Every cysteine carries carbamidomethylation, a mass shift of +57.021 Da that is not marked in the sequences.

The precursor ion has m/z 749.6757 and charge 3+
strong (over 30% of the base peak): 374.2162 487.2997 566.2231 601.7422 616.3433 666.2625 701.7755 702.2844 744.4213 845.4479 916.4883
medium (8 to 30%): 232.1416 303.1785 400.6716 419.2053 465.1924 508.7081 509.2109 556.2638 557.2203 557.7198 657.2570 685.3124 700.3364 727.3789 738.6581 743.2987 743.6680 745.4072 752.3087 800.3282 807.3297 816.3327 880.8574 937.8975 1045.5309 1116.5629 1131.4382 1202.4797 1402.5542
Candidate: RFDHEDESDAEATQELAAGR (99%)
Modified residues: none; Elemental formula: C91H139N29O38; Calculated monoisotopic mass: 2245.9836 Da; Matched intensity: 86%; Bond coverage: 16 of 19; Taxon: Homo sapiens; Precursor neutral mass: 2246.005 Da
What each peak is: 232.1416 [y2+], 303.1785 [y3+], 374.2162 [y4+], 400.6716 [b6++], 419.2053 [b3+], 465.1924 [b7++], 487.2997 [y5+], 508.7081 [b8++], 556.2638 [b4+], 557.2203 [b9-H2O++], 557.7198 [b9-H2O++ isotope], 566.2231 [b9++], 601.7422 [b10++], 616.3433 [y6+], 657.2570 [b11-H2O++], 666.2625 [b11++], 685.3124 [b5+], 701.7755 [b12++], 727.3789 [y7-NH3+], 743.2987 [b13-H2O++], 743.6680 [prec-H2O+++], 752.3087 [b13++], 800.3282 [b6+], 807.3297 [b14-H2O++], 816.3327 [b14++], 845.4479 [y8+], 880.8574 [b15++], 916.4883 [y9+], 1045.5309 [y10+], 1116.5629 [y11+], 1131.4382 [b9+], 1202.4797 [b10+], 1402.5542 [b12+]

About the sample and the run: Taxon: Homo sapiens. The fragments were produced by HCD.